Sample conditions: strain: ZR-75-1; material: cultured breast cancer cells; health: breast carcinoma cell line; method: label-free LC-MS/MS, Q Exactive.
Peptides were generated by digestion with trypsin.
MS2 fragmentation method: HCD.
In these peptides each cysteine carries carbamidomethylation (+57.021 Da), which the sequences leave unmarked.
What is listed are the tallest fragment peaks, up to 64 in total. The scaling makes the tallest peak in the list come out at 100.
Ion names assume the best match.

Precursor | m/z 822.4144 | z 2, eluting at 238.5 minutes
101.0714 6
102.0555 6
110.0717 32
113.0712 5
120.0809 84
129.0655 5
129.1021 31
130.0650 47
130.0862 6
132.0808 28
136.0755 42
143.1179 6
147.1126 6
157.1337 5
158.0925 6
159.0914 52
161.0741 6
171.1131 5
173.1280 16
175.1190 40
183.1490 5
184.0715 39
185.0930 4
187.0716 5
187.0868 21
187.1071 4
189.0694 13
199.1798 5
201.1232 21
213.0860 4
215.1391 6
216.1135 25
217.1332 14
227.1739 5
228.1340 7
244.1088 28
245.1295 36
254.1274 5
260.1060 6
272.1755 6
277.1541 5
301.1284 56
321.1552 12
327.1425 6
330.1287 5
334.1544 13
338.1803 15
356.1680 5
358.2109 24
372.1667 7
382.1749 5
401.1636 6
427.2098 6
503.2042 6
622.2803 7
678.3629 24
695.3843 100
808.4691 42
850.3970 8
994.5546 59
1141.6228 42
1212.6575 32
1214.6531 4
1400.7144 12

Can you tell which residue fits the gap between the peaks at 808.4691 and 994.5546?
Taking the difference yields 186.0855, in agreement with tryptophan (W), residue mass 186.0793.

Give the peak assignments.
y1+ (175.1190) | y2+ (338.1803) | y5+ (695.3843) | y6+ (808.4691) | y7+ (994.5546) | y8+ (1141.6228) | y9+ (1212.6575) | y11+ (1400.7144) | b2+ (244.1088) | b3+ (301.1284) | b5+ (503.2042) | y1-NH3+ (158.0925) | y2-NH3+ (321.1552) | y5-NH3+ (678.3629) | a2+ (216.1135) | GM-CO internal (161.0741) | GM internal (189.0694) | PF-CO internal (217.1332) | PF internal (245.1295) | GMA internal (260.1060) | IY internal (277.1541) | FW internal (334.1544) | IPF internal (358.2109) | imm(F) (120.0809) | imm(Y) (136.0755) | imm(W) (159.0914)

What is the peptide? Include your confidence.
GWGMAFWIPFIYR
ID confidence: 0.99
Runners-up: nothing close